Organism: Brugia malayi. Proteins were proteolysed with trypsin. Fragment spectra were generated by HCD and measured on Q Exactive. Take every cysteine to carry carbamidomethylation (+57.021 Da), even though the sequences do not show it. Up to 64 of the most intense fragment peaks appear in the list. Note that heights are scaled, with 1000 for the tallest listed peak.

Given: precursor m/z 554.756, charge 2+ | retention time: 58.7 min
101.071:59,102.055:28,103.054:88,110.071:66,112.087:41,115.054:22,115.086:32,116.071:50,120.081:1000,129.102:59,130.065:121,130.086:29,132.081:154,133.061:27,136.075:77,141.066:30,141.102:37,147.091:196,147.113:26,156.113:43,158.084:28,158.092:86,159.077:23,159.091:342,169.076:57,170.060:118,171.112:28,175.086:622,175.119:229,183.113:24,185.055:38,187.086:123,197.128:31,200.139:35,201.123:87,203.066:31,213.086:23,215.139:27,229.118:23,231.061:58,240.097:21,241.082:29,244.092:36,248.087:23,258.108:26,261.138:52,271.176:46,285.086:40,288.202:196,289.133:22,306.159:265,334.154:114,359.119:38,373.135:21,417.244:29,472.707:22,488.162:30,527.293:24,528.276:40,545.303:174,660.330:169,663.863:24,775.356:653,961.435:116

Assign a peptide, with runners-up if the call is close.
FWDDQELR (confident)

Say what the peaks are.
{"imm. F": 120.08, "y6": 775.36, "imm. W": 159.09, "a2": 306.16, "y1": 175.12, "y2": 288.20, "y4": 545.30, "y5": 660.33, "y7": 961.44, "b2": 334.15, "y1-NH3": 158.09, "imm. Q": 101.07, "int DD": 231.06, "y2-NH3": 271.18, "imm. R-NH3": 112.09, "y4-NH3": 528.28, "int DDQ": 359.12, "int DQ": 244.09, "int DD-CO": 203.07, "int DDQE": 488.16, "y3": 417.24, "imm. E": 102.06, "int QE": 258.11, "y4-H2O": 527.29, "y7-NH3++": 472.71, "int QE-H2O": 240.10, "int DQE": 373.14}

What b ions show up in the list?
b2.

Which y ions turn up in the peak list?
y1, y2, y3, y4, y5, y6 and y7.

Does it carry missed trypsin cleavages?
It has none.

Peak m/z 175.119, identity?
Ion: y1. m/z: 175.119. Corresponds to the last residue (R), charge 1+.